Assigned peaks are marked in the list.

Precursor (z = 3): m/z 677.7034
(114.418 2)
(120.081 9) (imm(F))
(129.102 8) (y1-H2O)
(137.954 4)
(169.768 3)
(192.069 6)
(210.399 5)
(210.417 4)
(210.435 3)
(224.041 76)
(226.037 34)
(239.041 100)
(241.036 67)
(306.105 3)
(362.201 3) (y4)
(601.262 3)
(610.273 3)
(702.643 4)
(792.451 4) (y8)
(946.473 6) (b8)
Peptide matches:
  KTLLNM(ox)DNPPVFLAVASGK, 0.60
Measured neutral mass: 2030.088 Da

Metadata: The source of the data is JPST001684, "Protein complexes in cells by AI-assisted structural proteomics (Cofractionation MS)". This sample is of Bacillus subtilis subsp. subtilis str. 168 origin. Recorded for this sample: strain: 168. Protein cleavage by trypsin. Which instrument? Q Exactive.